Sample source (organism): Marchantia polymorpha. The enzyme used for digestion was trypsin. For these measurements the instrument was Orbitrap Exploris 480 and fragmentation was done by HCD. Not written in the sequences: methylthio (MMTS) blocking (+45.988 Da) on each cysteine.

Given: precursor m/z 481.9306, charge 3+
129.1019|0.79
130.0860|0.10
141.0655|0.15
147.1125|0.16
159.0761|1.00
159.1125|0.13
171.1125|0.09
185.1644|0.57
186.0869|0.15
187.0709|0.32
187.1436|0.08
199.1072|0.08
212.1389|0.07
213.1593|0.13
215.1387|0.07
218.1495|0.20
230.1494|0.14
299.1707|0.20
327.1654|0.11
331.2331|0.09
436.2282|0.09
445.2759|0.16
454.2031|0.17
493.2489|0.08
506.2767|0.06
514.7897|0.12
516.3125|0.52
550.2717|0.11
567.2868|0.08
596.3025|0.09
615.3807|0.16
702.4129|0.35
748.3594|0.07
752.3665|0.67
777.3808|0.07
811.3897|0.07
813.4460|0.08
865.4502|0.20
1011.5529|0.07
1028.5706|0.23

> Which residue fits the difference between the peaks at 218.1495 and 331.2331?
The gap equals 113.0836 and corresponds to leucine or isoleucine (L/I), which has a residue mass of 113.0841.

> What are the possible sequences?
  DATKPTQSVANLAK | high, 99%

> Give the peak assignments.
y1 147.1125
y2 218.1495
y3 331.2331
y4 445.2759
y5 516.3125
y6 615.3807
y7 702.4129
y10 1028.5706
y10²⁺ 514.7897
b2 187.0709
y1-H2O 129.1019
y1-NH3 130.0860
y8-NH3 813.4460
y10-NH3 1011.5529
y10-NH3²⁺ 506.2767
b6-H2O 596.3025
b8-H2O 811.3897
a2 159.0761
VA internal 171.1125
AN internal 186.0869
PT internal 199.1072
TK-H2O internal 212.1389
TK internal 230.1494
ANL internal 299.1707
PTQ internal 327.1654

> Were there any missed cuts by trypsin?
No, none.

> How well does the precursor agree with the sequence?
-2.0 ppm, based on a calculated m/z of 481.9316.